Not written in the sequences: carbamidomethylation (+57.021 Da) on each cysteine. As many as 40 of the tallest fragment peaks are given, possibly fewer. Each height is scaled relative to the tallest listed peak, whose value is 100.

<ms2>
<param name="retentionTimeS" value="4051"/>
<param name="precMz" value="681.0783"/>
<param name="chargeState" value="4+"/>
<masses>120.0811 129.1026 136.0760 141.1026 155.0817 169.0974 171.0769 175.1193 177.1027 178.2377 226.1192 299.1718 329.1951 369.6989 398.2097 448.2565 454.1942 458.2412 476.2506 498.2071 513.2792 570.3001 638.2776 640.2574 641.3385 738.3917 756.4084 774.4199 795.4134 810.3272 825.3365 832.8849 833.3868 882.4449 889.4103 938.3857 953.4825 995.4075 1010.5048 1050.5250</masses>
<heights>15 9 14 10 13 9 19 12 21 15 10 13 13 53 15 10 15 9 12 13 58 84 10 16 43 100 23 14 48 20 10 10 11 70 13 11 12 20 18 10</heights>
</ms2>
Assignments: 120.08 immonium F; 141.10 int(PA-CO); 155.08 int(GP); 169.10 int(PA); 171.08 int(P[Oxidation]G); 175.12 y1; 177.10 a2; 226.12 int(GPA); 299.17 int(GLQ); 329.20 y3; 369.70 y8(2+); 398.21 y9(2+); 448.26 a5; 454.19 int(P[Oxidation]GP[Oxidation]P[Oxidation]G); 458.24 b5-H2O; 476.25 b5; 513.28 y5; 570.30 y6; 641.34 y7; 738.39 y8; 756.41 b8-H2O; 774.42 b8; 795.41 y9; 832.88 y19(2+); 833.39 y19(2+) M+1; 882.44 y10; 889.41 y20(2+); 953.48 y11; 1010.50 y12
Proposed peptide: GFTGLQGLP[Oxidation]GP[Oxidation]P[Oxidation]GPSGDQGASGPAGPSGPR (very low); GFTGLQGLP[Oxidation]GPP[Oxidation]GP[Oxidation]SGDQGASGPAGPSGPR (very low)
The fragments leave the site open.
Neutral mass: 2720.284 Da

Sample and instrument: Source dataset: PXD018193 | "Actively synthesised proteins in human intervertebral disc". Sample source (organism): Homo sapiens. The sample: material: nucleus pulposus; treatment: ex vivo explant culture with heavy arginine and lysine in hypoxia (1% oxygen); time: 7 days; medium: arginine- and lysine-free alpha-MEM with 10% dialysed FBS, Arg6 and Lys4. The digest was prepared with trypsin. Fragment spectra were generated by HCD and measured on Orbitrap Fusion Lumos.